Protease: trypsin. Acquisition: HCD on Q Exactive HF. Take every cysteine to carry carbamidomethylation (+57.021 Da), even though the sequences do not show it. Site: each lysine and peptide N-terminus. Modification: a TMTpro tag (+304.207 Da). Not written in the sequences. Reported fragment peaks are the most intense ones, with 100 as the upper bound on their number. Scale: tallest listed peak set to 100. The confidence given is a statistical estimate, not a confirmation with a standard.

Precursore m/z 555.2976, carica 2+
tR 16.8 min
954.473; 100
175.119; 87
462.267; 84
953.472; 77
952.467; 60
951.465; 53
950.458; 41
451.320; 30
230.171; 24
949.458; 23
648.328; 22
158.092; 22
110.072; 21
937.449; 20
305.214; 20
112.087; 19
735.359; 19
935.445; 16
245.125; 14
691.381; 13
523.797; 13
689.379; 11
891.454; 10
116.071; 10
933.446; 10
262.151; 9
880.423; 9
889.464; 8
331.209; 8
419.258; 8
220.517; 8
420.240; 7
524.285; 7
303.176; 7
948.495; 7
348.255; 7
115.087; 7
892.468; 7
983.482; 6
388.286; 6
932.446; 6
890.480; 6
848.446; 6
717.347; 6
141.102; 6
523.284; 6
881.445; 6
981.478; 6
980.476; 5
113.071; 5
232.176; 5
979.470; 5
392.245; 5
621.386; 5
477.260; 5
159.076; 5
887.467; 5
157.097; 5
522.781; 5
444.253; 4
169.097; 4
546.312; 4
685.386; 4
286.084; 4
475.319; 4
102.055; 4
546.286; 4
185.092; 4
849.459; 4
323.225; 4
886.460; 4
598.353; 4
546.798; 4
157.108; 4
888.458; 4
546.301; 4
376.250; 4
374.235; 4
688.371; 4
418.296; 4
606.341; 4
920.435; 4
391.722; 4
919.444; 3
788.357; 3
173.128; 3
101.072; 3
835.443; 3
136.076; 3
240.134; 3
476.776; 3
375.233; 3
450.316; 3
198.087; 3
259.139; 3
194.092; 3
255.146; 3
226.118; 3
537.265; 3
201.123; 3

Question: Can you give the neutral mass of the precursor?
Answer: First m/z − 1.00728, then × 2: 1108.581 Da.

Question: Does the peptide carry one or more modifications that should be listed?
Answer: No, there is none to report.

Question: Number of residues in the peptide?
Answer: Its length is 8 residues.

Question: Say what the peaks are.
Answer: 175.12 y1; 262.15 y2; 375.23 y3; 462.27 y4; 419.26 b1; 648.33 b4; 735.36 b5; 848.45 b6; 157.11 y1-H2O; 158.09 y1-NH3; 245.13 y2-NH3; 444.25 y4-H2O; 717.35 b5-H2O; 112.09 imm. R-NH3; 305.21 intact tag

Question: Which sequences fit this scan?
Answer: NGGDSLSR
Conf.: 0.98

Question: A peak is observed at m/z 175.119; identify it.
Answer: mz=175.119; ion=y1; description=the last residue (R), charge 1+

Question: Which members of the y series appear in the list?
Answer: y1, y2, y3 and y4.